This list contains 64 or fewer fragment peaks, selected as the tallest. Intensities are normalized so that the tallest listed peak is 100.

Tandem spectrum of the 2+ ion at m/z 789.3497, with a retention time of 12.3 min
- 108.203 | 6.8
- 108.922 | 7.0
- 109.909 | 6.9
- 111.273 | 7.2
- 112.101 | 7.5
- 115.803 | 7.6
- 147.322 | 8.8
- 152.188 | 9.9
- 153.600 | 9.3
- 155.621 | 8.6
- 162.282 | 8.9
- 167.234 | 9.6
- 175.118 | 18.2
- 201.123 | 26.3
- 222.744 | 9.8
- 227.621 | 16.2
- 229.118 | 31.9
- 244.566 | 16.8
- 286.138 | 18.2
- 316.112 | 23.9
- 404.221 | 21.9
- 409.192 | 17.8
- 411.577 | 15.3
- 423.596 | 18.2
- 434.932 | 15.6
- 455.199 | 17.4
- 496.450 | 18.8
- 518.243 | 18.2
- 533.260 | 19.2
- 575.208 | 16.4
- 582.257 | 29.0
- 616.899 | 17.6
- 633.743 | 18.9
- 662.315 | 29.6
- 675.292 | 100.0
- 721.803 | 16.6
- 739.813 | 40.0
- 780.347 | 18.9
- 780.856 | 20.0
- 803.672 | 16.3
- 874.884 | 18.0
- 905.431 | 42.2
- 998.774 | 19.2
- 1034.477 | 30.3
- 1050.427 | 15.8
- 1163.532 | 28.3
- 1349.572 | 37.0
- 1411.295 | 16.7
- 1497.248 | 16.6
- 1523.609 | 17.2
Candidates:
1) VEGEEEDKEETQR (0.99)
Calculated mass: 1576.6853 Da; Precursor mass error: -0.3 ppm; Cleavages seen: 10 of 12; Residues the ladder does not order: D7-K8, T11-Q12
Annotation:
- 108.203 | 6.8 (n/a)
- 108.922 | 7.0 (n/a)
- 109.909 | 6.9 (n/a)
- 111.273 | 7.2 (n/a)
- 112.101 | 7.5 (n/a)
- 115.803 | 7.6 (n/a)
- 147.322 | 8.8 (n/a)
- 152.188 | 9.9 (n/a)
- 153.600 | 9.3 (n/a)
- 155.621 | 8.6 (n/a)
- 162.282 | 8.9 (n/a)
- 167.234 | 9.6 (n/a)
- 175.118 | 18.2 (y1)
- 201.123 | 26.3 (a2)
- 222.744 | 9.8 (n/a)
- 227.621 | 16.2 (n/a)
- 229.118 | 31.9 (b2)
- 244.566 | 16.8 (n/a)
- 286.138 | 18.2 (b3)
- 316.112 | 23.9 (int. EGE)
- 404.221 | 21.9 (y3)
- 409.192 | 17.8 (n/a)
- 411.577 | 15.3 (n/a)
- 423.596 | 18.2 (n/a)
- 434.932 | 15.6 (n/a)
- 455.199 | 17.4 (n/a)
- 496.450 | 18.8 (n/a)
- 518.243 | 18.2 (n/a)
- 533.260 | 19.2 (y4)
- 575.208 | 16.4 (n/a)
- 582.257 | 29.0 (y9++)
- 616.899 | 17.6 (n/a)
- 633.743 | 18.9 (n/a)
- 662.315 | 29.6 (y5)
- 675.292 | 100.0 (y11++)
- 721.803 | 16.6 (n/a)
- 739.813 | 40.0 (y12++)
- 780.347 | 18.9 (precursor-H2O++)
- 780.856 | 20.0 (n/a)
- 803.672 | 16.3 (n/a)
- 874.884 | 18.0 (n/a)
- 905.431 | 42.2 (y7)
- 998.774 | 19.2 (n/a)
- 1034.477 | 30.3 (y8)
- 1050.427 | 15.8 (n/a)
- 1163.532 | 28.3 (y9)
- 1349.572 | 37.0 (y11)
- 1411.295 | 16.7 (n/a)
- 1497.248 | 16.6 (n/a)
- 1523.609 | 17.2 (n/a)

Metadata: Conditions of this sample: run type: standard. The spectra were recorded with HCD fragmentation. Material: synthetic peptides.